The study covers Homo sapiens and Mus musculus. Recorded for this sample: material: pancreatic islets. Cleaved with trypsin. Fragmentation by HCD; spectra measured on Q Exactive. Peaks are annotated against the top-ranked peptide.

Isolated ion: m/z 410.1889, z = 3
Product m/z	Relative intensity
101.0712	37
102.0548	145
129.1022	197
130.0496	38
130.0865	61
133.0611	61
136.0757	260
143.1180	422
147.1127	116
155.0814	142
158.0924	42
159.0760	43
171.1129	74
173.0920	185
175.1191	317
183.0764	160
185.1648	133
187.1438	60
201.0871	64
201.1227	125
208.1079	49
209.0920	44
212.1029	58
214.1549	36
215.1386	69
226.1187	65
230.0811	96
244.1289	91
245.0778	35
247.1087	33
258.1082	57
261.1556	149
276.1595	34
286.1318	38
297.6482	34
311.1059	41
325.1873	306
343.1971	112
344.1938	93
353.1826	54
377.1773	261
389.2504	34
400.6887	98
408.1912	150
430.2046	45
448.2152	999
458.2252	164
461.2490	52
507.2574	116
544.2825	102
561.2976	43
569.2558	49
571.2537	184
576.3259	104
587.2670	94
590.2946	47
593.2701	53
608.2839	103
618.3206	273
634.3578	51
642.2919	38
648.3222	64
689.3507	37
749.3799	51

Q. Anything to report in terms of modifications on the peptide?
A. Yes, it carries oxidation on M8.

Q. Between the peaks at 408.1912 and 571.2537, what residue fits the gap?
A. The difference is 163.0625, which corresponds to tyrosine (Y), residue mass 163.0633.

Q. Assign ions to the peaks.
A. {"y1": 147.1127, "y2": 261.1556, "y3": 408.1912, "y4": 571.2537, "y4^2+": 286.1318, "y5": 642.2919, "b2": 244.1289, "b3": 343.1971, "b4": 458.2252, "b5": 587.2670, "y1-H2O": 129.1022, "y1-NH3": 130.0865, "y3-CH4SO": 344.1938, "y4-CH4SO": 507.2574, "b2-H2O": 226.1187, "b3-H2O": 325.1873, "b5-H2O": 569.2558, "E immonium": 102.0548, "Y immonium": 136.0757}

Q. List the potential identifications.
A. KDVDEAYM[Oxidation]NK
Match probability: 99%

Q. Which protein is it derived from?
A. Keratin, type II cytoskeletal 8 (KRT8, P05787, Homo sapiens), residues 198 to 207; it is shared, with other genes numbering 1.

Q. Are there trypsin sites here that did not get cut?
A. Cleavage was missed after K1, for a total of 1.